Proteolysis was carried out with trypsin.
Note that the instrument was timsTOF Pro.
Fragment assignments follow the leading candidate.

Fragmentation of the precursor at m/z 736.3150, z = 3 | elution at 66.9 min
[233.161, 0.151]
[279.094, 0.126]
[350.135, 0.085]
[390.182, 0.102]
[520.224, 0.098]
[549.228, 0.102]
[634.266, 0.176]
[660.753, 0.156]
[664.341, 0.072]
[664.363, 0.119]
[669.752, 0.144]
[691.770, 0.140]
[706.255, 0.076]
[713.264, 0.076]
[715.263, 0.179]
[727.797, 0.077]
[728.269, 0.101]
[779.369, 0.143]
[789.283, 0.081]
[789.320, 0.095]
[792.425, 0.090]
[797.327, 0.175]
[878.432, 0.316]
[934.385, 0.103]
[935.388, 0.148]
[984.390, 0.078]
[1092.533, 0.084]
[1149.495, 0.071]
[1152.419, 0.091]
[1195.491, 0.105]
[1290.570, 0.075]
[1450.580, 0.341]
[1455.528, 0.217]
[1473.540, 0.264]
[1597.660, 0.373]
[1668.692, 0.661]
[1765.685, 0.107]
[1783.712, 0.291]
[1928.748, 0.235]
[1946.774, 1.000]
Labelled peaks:
  520.224 y4+
  634.266 y5+
  797.327 y6+
  934.385 y7+
  1290.570 y10+
  1450.580 y11+
  1597.660 y12+
  1668.692 y13+
  1783.712 y14+
  1946.774 y15+
  1765.685 y14-H2O+
  1928.748 y15-H2O+
  233.161 a2+
  279.094 internal-YD
  350.135 internal-YDA
Sequences that fit: {"FIYDAFC[Carbamidomethyl]ENLHYNEDEK": "99%"}
Molecular formula: C99H135N23O33S; Monoisotopic mass: 2205.9313 Da; Error: -3.7 ppm; Share of listed intensity explained: 56%; Backbone bonds with an ion: 10 of 16; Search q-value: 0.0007; Protein match: Complement C8 alpha chain (c8a, A0A8D0AGL3); Location: 205-221; Neutral mass: 2205.923 Da